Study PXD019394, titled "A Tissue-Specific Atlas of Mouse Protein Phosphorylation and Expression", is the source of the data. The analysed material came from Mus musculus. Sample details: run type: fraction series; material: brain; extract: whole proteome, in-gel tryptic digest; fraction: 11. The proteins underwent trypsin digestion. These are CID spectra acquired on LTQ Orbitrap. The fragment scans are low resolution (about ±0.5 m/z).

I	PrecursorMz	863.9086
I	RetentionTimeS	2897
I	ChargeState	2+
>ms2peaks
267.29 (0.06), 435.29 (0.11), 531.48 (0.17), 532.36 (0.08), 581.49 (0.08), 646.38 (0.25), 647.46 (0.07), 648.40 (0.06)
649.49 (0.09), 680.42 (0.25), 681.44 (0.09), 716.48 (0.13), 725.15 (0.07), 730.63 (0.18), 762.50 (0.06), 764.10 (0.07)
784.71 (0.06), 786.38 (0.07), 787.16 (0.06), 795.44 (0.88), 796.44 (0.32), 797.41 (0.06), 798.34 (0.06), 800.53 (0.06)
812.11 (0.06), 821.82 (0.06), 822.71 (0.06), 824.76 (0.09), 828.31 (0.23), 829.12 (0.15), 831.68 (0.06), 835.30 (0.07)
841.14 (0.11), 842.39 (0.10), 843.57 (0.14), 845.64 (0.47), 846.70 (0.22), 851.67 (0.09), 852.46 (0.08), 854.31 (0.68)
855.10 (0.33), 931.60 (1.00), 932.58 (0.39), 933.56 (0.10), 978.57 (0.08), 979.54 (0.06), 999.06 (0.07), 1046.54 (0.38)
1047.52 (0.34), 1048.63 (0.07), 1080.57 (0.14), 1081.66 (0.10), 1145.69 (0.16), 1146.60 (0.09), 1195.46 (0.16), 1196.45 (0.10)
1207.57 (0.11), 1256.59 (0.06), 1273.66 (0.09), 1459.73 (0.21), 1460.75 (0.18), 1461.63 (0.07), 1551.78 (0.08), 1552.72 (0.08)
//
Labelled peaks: {"531.48": "y4", "646.38": "y5", "931.60": "y8", "1046.54": "y9", "1145.69": "y10", "1273.66": "y11", "1459.73": "y12", "730.63": "y12++", "267.29": "b2", "581.49": "b4", "680.42": "b5", "795.44": "b6", "852.46": "b7", "1080.57": "b9", "1195.46": "b10", "1551.78": "b13", "435.29": "b3-H2O", "835.30": "b7-NH3", "854.31": "parent-H2O++", "647.46": "y5 M+1", "681.44": "b5 M+1", "796.44": "b6 M+1", "932.58": "y8 M+1", "1081.66": "b9 M+1", "1146.60": "y10 M+1", "1196.45": "b10 M+1", "1460.75": "y12 M+1", "1552.72": "b13 M+1"}
Proposed sequence: HEWQVN[Deamidated]GLDDIKDR with an M+1 precursor, probability 90%
Chemical formula: C74H112N22O26; Matched intensity: 61%; Organism: Mus musculus; Neutral mass: 1725.803 Da (M+1 peak); Residues whose order the peaks leave open: H1-E2, L8-D9, I11-D13